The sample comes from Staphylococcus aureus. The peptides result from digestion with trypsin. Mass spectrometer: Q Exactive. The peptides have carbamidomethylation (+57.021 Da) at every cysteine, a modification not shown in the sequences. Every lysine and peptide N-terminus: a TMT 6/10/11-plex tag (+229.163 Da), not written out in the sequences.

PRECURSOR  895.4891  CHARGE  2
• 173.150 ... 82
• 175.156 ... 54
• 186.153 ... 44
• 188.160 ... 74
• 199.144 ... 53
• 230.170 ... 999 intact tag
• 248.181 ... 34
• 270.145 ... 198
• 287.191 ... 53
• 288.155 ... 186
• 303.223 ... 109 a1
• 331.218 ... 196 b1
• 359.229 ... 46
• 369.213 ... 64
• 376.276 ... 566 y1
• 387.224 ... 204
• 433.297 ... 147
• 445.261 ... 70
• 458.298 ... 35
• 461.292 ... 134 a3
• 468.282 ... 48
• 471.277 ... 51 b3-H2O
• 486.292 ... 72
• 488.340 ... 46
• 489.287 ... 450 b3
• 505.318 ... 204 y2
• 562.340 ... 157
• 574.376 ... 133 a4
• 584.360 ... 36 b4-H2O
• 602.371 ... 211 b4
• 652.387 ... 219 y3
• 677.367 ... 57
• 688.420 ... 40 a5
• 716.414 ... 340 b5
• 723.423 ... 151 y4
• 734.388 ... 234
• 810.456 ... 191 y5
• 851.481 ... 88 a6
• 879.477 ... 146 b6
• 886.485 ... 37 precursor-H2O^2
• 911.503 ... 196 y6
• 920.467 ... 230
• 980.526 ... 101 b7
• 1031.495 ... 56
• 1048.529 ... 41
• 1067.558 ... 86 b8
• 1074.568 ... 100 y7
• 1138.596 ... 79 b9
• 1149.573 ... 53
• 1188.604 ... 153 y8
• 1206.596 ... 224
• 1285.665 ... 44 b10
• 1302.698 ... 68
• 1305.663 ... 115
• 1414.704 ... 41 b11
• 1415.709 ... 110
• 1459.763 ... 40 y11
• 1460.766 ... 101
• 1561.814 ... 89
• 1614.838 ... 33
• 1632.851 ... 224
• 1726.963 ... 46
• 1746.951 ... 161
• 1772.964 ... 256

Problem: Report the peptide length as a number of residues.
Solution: Peptide length = 12 residues.

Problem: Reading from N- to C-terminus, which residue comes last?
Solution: The residue is lysine (K).

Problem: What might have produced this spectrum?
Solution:
1) TGTINYTSAFEK 99%

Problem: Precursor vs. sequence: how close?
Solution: -1.5 ppm, based on a calculated m/z of 895.4905.